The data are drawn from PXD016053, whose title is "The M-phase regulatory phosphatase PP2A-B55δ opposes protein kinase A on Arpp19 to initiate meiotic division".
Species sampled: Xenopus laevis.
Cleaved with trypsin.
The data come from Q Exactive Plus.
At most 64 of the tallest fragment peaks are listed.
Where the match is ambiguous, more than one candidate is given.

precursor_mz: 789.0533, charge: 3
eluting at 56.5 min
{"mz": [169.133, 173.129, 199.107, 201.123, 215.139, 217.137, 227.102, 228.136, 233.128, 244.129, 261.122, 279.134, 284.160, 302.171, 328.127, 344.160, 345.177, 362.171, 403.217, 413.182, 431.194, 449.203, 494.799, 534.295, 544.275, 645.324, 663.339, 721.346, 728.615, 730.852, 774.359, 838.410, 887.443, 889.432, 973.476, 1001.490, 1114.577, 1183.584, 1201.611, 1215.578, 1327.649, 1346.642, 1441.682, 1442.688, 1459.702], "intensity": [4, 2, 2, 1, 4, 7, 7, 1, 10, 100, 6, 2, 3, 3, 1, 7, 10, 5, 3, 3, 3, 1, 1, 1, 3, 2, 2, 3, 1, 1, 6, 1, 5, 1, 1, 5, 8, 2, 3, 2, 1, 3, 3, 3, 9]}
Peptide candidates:
- IMQTYHINISGSNPYTSITPQ - 90%
Precursor error: -1.7 ppm; Matched intensity: 89%; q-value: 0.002; Peptide ends: one end was not made by the enzyme
Annotation: int IS-28 173.129 | int TP 199.107 | int IS 201.123 | int IT 215.139 | a2 217.137 | y2-17 227.102 | int IN 228.136 | int PY-28 233.128 | y2 244.129 | int PY 261.122 | int TSI-18 284.160 | int TSI 302.171 | int PYT-18 344.160 | y3 345.177 | int PYT 362.171 | int TSIT 403.217 | int PYTS 449.203 | int PYTSIT 663.339 | b13-18^2 721.346 | b6 774.359 | b7 887.443 | y8-17 889.432 | b8 1001.490 | b9 1114.577 | b10-18 1183.584 | b10 1201.611 | b12-18 1327.649 | y13-18 1346.642 | b13-18 1441.682 | b13-17 1442.688 | b13 1459.702